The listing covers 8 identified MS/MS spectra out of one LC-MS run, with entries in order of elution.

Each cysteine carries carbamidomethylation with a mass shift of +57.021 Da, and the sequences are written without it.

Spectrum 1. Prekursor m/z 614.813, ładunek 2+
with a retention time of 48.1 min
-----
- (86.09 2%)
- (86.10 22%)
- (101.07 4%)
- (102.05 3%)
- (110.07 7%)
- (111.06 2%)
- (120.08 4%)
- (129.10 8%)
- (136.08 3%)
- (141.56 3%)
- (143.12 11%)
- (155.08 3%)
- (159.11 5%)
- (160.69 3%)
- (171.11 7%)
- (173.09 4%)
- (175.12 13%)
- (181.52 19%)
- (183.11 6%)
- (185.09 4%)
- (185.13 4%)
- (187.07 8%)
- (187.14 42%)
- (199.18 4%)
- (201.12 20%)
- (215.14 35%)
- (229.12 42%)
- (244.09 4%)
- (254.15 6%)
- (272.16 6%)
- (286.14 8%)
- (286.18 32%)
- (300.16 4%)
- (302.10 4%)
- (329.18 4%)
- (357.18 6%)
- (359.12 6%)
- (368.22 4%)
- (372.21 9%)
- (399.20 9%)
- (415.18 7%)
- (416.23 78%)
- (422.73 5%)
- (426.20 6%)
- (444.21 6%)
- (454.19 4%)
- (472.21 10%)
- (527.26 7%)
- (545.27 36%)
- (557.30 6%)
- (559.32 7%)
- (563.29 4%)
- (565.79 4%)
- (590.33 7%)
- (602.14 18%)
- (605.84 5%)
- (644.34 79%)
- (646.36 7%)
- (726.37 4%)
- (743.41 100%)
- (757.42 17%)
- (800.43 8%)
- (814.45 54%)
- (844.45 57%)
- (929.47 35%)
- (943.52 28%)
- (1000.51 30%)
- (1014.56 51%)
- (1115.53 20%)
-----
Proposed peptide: LDADGLVEPGSR
Confidence: 99%
Mods: none | Precursor neutral mass: 1227.611 Da
Peak labels: immonium L/I = 86.10, immonium E = 102.05, int. GL-CO = 143.12, int. PG = 155.08, int. GL = 171.11, y1 = 175.12, int. DA = 187.07, a2 = 201.12, b2 = 229.12, int. ADG = 244.09, a3 = 272.16, int. DGL = 286.14, b3 = 300.16, int. DAD = 302.10, int. ADGL = 357.18, int. DADG = 359.12, y4-NH3 = 399.20, b4 = 415.18, y4 = 416.23, a5 = 444.21, b5-H2O = 454.19, b5 = 472.21, y5-H2O = 527.26, y5 = 545.27, y6 = 644.34, y7 = 757.42, y8 = 814.45, y9 = 929.47, y10 = 1000.51, y11 = 1115.53
Likely co-fragmented peptide: TLAVTPSPSLSR [z=2] - b2 = 215.14, b3 = 286.18, y5 = 559.32, y6 = 646.36, y7 = 743.41, y8 = 844.45, y9 = 943.52, y10 = 1014.56

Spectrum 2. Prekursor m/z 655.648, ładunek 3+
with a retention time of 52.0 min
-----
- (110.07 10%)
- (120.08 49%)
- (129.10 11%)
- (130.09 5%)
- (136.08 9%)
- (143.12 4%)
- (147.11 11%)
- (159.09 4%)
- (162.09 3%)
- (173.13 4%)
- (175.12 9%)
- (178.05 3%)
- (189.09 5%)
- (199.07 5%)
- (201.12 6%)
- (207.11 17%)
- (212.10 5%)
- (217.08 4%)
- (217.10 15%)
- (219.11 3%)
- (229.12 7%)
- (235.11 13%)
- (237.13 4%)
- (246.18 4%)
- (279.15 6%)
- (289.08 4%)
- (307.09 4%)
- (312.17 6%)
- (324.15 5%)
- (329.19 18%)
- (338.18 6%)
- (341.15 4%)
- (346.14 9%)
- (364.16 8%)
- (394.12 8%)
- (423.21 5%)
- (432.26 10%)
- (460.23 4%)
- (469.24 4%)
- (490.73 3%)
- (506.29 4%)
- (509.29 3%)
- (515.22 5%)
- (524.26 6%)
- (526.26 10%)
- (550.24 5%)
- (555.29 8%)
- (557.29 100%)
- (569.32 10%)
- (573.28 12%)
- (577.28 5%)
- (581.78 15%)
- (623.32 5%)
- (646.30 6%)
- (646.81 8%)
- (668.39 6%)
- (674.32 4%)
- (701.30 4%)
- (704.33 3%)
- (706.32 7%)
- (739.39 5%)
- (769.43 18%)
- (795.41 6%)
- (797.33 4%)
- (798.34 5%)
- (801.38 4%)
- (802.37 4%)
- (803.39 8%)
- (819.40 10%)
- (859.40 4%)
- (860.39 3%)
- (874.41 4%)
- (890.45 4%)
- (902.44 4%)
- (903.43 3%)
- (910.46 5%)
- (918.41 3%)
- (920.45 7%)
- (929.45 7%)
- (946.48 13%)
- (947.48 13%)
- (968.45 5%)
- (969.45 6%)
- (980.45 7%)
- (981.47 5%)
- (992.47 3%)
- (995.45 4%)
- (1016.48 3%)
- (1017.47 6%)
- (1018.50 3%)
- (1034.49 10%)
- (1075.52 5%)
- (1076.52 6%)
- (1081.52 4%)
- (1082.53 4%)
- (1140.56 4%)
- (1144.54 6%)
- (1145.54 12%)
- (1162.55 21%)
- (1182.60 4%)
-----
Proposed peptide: NPEVHELTGGQM[+15.9949]VPMPGR
Confidence: 99%
Mods: oxidation on M12 | Precursor neutral mass: 1963.922 Da
Peak labels: immonium H = 110.07, y1 = 175.12, b2 = 212.10, y5^2 = 279.15, y3-NH3 = 312.17, y3 = 329.19, b3 = 341.15, y4 = 460.23, y5 = 557.29, b5 = 577.28, b11^2 = 581.78, b6 = 706.32, y7-CH4SO = 739.39, b7-H2O = 801.38, b7-NH3 = 802.37, y7 = 803.39, b7 = 819.40, b8-H2O = 902.44, b8 = 920.45, b10-H2O = 1016.48, b10-NH3 = 1017.47, b10 = 1034.49, y11-CH4SO = 1082.53, b11-H2O = 1144.54, b11 = 1162.55

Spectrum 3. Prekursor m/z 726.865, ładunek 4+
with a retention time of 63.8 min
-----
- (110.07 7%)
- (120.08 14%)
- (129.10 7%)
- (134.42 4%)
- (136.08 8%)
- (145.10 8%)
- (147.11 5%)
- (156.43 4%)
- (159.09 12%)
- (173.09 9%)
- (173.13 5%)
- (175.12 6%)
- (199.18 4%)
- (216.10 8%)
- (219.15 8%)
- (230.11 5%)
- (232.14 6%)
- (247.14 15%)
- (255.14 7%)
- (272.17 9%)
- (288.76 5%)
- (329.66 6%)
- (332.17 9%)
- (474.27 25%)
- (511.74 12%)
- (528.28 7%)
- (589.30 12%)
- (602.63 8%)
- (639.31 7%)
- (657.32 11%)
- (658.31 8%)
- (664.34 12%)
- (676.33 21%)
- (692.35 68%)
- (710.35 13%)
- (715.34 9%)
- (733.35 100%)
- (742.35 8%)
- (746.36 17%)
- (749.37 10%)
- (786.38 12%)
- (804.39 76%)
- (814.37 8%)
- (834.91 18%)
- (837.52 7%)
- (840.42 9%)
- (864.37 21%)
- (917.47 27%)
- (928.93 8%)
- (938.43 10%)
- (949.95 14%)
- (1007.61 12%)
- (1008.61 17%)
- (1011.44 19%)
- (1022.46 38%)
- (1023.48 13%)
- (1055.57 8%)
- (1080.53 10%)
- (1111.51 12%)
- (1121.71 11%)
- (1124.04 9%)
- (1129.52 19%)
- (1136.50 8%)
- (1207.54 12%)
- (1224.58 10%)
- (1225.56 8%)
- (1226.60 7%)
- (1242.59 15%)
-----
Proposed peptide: TASQSSLAPTGDNNSKVESIIAGSDTTPR
Confidence: 90%
Mods: none | Precursor neutral mass: 2903.431 Da
Peak labels: a2 = 145.10, b2 = 173.09, y1 = 175.12, int. SQ = 216.10, y2-NH3 = 255.14, y2 = 272.17, y6-H2O^2 = 329.66, y4 = 474.27, y5 = 589.30, b7-H2O = 657.32, y13-H2O^2 = 664.34, y6 = 676.33, y7-H2O = 715.34, y7 = 733.35, b8 = 746.36, y8-H2O = 786.38, y8 = 804.39, y9 = 917.47, b19-H2O^2 = 928.93

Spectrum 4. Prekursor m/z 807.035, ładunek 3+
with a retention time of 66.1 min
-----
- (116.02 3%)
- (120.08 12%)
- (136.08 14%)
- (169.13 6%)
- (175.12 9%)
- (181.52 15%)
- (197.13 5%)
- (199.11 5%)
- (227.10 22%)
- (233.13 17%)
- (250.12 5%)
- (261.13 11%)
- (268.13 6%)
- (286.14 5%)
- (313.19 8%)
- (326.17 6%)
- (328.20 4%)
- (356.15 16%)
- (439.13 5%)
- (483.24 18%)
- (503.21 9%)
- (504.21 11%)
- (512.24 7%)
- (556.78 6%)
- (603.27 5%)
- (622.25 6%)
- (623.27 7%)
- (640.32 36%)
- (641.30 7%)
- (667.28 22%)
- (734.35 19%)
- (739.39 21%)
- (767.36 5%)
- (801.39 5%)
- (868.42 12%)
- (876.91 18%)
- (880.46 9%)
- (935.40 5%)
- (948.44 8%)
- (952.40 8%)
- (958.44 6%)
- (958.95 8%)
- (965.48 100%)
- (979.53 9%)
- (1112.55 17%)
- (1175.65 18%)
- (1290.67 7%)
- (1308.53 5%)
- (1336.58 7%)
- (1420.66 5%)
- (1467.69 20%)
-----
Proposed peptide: M[+15.9949]LENYPSTPEEFPEVGAEAHR
Confidence: 99%
Mods: oxidation on M1 | Precursor neutral mass: 2418.083 Da
Peak labels: immonium F = 120.08, immonium Y = 136.08, y1 = 175.12, b2-CH4SO = 197.13, int. TP = 199.11, int. PE = 227.10, a2 = 233.13, b2 = 261.13, int. PST-H2O = 268.13, int. PST = 286.14, b3-CH4SO = 326.17, int. PEE = 356.15, y9^2 = 483.24, int. PEEF = 503.21, b4 = 504.21, y10^2 = 556.78, b5-CH4SO = 603.27, y6 = 640.32, b5 = 667.28, y13^2 = 734.35, y7 = 739.39, y8 = 868.42, y16^2 = 876.91, y17^2 = 958.44, y9 = 965.48, y10 = 1112.55, y13 = 1467.69

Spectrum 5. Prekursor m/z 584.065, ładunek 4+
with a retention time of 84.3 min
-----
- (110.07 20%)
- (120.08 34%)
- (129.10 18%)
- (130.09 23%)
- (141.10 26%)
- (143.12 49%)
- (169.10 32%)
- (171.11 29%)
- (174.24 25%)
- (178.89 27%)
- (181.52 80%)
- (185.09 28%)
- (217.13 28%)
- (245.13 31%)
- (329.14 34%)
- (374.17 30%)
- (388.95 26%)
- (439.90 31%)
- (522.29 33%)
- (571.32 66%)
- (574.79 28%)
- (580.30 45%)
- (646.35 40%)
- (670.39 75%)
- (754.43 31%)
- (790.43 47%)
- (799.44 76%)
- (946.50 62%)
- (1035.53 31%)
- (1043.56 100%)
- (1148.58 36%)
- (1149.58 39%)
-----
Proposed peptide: APSPSAPHVFSVLPFEVSSHLK
Confidence: 90%
Mods: none | Precursor neutral mass: 2332.231 Da
Peak labels: immonium H = 110.07, immonium F = 120.08, y1-H2O = 129.10, y1-NH3 = 130.09, a2 = 141.10, b2 = 169.10, int. PS = 185.09, int. PF-CO = 217.13, int. PF = 245.13, int. PFE = 374.17, y9^2 = 522.29, y5 = 571.32, b12-H2O^2 = 580.30, y6 = 670.39, y7 = 799.44, y8 = 946.50, y9 = 1043.56

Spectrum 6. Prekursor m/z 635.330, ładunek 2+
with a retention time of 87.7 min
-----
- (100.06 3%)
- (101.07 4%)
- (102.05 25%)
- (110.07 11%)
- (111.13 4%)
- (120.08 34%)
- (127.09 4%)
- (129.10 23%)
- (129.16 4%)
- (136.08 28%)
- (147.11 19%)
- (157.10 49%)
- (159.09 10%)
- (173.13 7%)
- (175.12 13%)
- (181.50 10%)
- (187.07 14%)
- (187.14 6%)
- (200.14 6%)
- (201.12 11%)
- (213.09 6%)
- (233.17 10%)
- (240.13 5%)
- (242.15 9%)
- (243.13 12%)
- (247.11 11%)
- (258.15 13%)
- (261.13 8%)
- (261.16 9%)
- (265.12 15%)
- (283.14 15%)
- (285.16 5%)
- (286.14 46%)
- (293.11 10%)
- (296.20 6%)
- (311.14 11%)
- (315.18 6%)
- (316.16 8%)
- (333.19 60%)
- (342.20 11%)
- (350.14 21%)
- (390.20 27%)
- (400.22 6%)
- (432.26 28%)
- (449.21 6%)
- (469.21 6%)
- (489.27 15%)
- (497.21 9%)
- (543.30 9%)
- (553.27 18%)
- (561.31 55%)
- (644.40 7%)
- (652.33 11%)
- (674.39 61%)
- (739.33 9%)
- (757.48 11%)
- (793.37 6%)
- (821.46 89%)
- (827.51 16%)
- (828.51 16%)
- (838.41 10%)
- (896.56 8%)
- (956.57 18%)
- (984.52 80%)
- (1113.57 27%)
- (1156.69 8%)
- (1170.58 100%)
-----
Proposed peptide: VGEYFIEVWK
Confidence: 99%
Mods: none | Precursor neutral mass: 1268.645 Da
Peak labels: immonium E = 102.05, immonium F = 120.08, a2 = 129.10, immonium Y = 136.08, y1 = 147.11, b2 = 157.10, immonium W = 159.09, int. GE = 187.07, int. FI-CO = 233.17, int. IE = 243.13, a3 = 258.15, int. FI = 261.16, int. EY-CO = 265.12, int. YF-CO = 283.14, b3 = 286.14, int. EY = 293.11, int. YF = 311.14, y2-H2O = 315.18, y2-NH3 = 316.16, y2 = 333.19, int. IEV = 342.20, int. GEY = 350.14, int. FIE = 390.20, y3 = 432.26, b4 = 449.21, int. FIEV = 489.27, y4-H2O = 543.30, int. EYFI = 553.27, y4 = 561.31, y5 = 674.39, y6 = 821.46, b7 = 838.41, y7 = 984.52, y8 = 1113.57, y9 = 1170.58

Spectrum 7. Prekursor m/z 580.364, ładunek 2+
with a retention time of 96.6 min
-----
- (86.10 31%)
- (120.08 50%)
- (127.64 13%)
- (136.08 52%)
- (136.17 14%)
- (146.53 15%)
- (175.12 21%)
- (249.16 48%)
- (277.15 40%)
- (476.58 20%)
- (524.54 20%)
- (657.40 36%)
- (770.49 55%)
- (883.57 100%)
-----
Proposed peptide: YLLLQQLLR
Confidence: 99%
Mods: none | Precursor neutral mass: 1158.713 Da
Peak labels: immonium L/I = 86.10, immonium Y = 136.08, y1 = 175.12, a2 = 249.16, b2 = 277.15, y5 = 657.40, y6 = 770.49, y7 = 883.57

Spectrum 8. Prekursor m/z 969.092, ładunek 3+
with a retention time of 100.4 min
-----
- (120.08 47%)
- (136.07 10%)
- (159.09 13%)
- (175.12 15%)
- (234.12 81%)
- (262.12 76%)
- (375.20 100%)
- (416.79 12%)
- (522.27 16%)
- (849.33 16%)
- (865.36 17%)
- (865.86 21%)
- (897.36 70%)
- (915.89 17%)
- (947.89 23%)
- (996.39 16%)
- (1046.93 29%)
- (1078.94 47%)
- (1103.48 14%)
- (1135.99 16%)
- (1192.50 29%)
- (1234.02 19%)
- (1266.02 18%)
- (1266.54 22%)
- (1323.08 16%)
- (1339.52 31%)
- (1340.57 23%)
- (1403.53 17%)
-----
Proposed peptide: NFLFNIFDTPGHVNFNDECCAAM[+15.9949]R
Confidence: 90%
Mods: oxidation on M23 | Precursor neutral mass: 2904.254 Da
Peak labels: immonium F = 120.08, y1 = 175.12, a2 = 234.12, b2 = 262.12, b3 = 375.20, b4 = 522.27, y15-CH4SO^2 = 865.36, y15-CH4SO^2+i = 865.86, y15^2 = 897.36, y16-CH4SO^2 = 915.89, y16^2 = 947.89, y17-H2O^2 = 996.39, y18-CH4SO^2 = 1046.93, y18^2 = 1078.94, y20^2 = 1192.50, y21^2 = 1266.02, y11-CH4SO = 1339.52, y11 = 1403.53

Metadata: Source species: Toxoplasma gondii ME49. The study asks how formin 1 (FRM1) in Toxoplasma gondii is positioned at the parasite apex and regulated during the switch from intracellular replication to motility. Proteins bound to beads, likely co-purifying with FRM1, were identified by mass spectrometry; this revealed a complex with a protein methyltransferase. Sample details: strain: ME49; extract: in-gel tryptic digest. Enzyme: trypsin. Acquisition instrument: Orbitrap Eclipse.